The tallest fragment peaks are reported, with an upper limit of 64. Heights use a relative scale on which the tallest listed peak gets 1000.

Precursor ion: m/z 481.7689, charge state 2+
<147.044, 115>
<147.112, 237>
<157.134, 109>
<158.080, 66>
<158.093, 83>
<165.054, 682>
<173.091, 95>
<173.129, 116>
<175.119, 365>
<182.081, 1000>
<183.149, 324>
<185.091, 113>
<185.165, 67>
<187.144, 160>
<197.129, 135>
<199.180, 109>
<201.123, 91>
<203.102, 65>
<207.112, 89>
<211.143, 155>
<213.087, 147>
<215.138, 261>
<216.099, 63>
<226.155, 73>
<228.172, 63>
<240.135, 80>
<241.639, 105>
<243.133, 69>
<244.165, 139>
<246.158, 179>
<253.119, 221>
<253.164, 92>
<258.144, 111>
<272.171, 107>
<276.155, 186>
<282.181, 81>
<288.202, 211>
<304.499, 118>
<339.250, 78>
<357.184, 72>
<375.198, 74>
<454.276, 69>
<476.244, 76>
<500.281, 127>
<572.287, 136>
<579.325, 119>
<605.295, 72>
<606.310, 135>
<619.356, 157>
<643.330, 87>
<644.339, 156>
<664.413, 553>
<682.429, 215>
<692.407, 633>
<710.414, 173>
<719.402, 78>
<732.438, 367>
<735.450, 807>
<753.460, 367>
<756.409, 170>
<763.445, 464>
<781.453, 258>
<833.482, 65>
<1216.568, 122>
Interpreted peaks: y1 = 182.081 | y2 = 253.119 | y5 = 619.356 | y6 = 732.438 | y7 = 833.482 | b4 = 500.281 | b6 = 710.414 | b7 = 781.453 | b2-H2O = 213.087 | b4-H2O++ = 241.639 | b5-H2O = 579.325 | b6-H2O = 692.407 | b7-H2O = 763.445 | a2 = 203.102 | a7 = 753.460 | int PLA = 282.181
Shortlist:
- ETLRPLAY: firm
Theoretical neutral mass: 961.5233 Da | Matched intensity: 36% | Backbone bonds with an ion: 6 of 7 | From protein: Transformation/transcription domain-associated protein (TRRAP, Q9Y4A5) | Position in protein: 369-376 | Organism: Homo sapiens

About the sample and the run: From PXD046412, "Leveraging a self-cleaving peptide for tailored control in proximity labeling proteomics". Material from Homo sapiens was analysed. Sample details: material: cells; extract: streptavidin pull-down of biotinylated proteins. enzyme=trypsin. Spectra were acquired on Q Exactive HF. Peaks come from MaxQuant's processed lists, in which most multiply charged fragments are given as 1+.